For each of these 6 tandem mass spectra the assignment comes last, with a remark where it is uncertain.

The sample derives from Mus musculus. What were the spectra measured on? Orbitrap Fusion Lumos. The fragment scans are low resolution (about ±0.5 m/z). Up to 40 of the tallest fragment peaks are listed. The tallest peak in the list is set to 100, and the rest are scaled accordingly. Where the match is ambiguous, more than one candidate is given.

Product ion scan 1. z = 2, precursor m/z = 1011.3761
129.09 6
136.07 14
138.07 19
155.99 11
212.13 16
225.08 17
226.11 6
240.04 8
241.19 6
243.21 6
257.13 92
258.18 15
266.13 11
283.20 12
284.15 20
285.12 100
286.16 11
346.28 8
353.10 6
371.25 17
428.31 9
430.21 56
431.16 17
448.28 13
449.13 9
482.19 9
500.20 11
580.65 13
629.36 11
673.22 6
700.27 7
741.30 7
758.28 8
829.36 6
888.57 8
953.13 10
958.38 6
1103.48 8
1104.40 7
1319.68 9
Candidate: unassigned
Observed mass: 2020.738 Da

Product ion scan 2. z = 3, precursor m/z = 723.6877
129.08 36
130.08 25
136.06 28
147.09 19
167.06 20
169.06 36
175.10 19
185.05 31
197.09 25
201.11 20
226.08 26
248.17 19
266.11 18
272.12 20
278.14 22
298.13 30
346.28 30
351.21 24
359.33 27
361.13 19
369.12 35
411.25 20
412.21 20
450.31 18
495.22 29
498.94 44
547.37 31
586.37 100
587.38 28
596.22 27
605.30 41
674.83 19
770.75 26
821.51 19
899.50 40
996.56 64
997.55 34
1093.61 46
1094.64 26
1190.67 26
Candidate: GASPVT(ph)PSTTPPPPTDPQLTK
Reliability: 45%
Alternatives: GASPVTPSTT(ph)PPPPTDPQLTK - 20%; GAS(ph)PVTPSTTPPPPTDPQLTK - 20%; GASPVTPS(ph)TTPPPPTDPQLTK - 10%
Observed mass: 2168.041 Da
Ions assigned under the best match:
129.08 36 b(2)
130.08 25 n/a
136.06 28 n/a
147.09 19 y(1)
167.06 20 n/a
169.06 36 n/a
175.10 19 n/a
185.05 31 n/a
197.09 25 n/a
201.11 20 n/a
226.08 26 n/a
248.17 19 y(2)
266.11 18 n/a
272.12 20 n/a
278.14 22 n/a
298.13 30 n/a
346.28 30 n/a
351.21 24 y(6)²⁺
359.33 27 n/a
361.13 19 y(3)
369.12 35 n/a
411.25 20 n/a
412.21 20 n/a
450.31 18 y(8)²⁺
495.22 29 b(6)-H3PO4
498.94 44 y(9)²⁺
547.37 31 y(10)²⁺
586.37 100 y(5)
587.38 28 n/a
596.22 27 y(11)²⁺
605.30 41 n/a
674.83 19 n/a
770.75 26 n/a
821.51 19 n/a
899.50 40 y(8)
996.56 64 y(9)
997.55 34 y(9)+i
1093.61 46 y(10)
1094.64 26 y(10)+i
1190.67 26 y(11)

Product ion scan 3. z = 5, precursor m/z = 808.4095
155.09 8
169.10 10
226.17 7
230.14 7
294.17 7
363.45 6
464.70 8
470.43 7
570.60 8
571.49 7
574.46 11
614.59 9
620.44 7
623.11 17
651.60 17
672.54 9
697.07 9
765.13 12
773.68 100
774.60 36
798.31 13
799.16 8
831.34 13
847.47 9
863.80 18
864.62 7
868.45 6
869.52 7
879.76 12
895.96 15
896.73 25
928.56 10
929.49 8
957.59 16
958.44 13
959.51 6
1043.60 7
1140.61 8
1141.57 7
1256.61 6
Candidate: unknown
Observed mass: 4037.011 Da

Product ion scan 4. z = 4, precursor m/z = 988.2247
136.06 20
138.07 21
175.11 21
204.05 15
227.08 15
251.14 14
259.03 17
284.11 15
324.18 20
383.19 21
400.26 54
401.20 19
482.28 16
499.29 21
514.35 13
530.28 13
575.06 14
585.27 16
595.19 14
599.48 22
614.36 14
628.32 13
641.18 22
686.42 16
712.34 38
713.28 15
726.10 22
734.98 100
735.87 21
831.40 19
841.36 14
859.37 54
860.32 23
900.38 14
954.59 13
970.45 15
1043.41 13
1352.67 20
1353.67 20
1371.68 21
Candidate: not identified
Observed mass: 3948.870 Da

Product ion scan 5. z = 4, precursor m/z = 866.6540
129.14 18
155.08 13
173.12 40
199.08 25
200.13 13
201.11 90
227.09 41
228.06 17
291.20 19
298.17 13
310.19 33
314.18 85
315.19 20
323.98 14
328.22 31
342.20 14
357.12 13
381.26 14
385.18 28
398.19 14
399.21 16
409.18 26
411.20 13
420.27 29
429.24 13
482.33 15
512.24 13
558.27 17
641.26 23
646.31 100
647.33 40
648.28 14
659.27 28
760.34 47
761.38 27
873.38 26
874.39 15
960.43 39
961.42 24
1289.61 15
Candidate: unidentified
Observed mass: 3462.587 Da

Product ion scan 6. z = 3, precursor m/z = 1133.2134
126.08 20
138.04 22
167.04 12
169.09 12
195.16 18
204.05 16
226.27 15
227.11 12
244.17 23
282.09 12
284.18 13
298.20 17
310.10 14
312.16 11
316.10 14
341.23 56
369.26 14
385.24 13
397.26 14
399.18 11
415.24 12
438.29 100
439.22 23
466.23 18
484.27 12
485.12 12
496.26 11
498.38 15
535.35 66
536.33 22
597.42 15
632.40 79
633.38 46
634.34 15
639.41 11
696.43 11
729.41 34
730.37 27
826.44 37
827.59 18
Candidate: unidentified
Observed mass: 3396.618 Da